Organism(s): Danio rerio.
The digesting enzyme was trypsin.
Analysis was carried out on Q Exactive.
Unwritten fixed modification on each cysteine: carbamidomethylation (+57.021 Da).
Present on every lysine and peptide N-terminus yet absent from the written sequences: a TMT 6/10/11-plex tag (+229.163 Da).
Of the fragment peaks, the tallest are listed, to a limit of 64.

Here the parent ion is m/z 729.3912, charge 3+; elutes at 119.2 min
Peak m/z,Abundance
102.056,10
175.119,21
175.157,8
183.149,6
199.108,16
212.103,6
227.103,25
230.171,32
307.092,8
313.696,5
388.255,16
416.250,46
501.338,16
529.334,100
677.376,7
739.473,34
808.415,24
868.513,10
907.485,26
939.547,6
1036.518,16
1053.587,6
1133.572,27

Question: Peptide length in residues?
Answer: 16 residues in total.

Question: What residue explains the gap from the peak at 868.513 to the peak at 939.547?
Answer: Gap 71.034: alanine (A), residue mass 71.037.

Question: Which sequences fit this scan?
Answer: WLPLEANPEVMNQFLR
Chance of being right: 0.99

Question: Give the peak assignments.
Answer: {"102.056": "immonium E", "175.119": "y1", "199.108": "int. PE-CO", "212.103": "int. NP", "227.103": "int. PE", "230.171": "tag ion", "388.255": "a1", "416.250": "b1", "501.338": "a2", "529.334": "b2", "677.376": "y5", "739.473": "b4", "808.415": "y6", "868.513": "b5", "907.485": "y7", "939.547": "b6", "1036.518": "y8", "1053.587": "b7", "1133.572": "y9"}